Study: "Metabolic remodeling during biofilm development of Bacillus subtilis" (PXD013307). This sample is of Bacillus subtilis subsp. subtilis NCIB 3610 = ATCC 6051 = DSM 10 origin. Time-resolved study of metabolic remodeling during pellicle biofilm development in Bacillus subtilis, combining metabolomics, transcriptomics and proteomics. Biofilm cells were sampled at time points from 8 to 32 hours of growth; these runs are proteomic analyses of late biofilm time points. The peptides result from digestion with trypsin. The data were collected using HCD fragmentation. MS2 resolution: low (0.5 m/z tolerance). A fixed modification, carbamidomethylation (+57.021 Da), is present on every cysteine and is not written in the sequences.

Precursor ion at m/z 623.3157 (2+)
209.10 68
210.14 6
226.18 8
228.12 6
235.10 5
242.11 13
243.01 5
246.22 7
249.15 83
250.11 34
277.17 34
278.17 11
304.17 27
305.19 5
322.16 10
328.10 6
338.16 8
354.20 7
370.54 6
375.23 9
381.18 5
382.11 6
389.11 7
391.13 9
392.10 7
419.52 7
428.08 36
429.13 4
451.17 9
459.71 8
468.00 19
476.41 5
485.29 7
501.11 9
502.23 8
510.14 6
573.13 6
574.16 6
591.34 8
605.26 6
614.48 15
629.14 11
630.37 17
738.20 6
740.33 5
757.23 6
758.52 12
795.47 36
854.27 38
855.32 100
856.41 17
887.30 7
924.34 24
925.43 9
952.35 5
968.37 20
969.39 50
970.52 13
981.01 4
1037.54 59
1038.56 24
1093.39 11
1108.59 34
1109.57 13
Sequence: HALEGFSESLR
Match confidence: very strong
Formula: C54H84N16O18
Monoisotopic mass: 1244.6149 Da
Share of listed intensity explained: 32%
Protein match: Uncharacterized oxidoreductase YusZ (yusZ, P37959)
Species: Bacillus subtilis
Stretches of unproven order: G5-F6, S7-E8, S9-R11
Interpreted peaks: {"y3 +SLR": 375.23, "y5 +SE": 591.34, "y7 +GF": 795.47, "y8 +E": 924.34, "y9 +L": 1037.54, "y10 +A": 1108.59, "b2 +HA": 209.10, "b3 +L": 322.16, "b4 +E": 451.17, "b3-H2O": 304.17, "p-H2O++": 614.48, "y8 iso1": 925.43, "y9 iso1": 1038.56, "y10 iso1": 1109.57}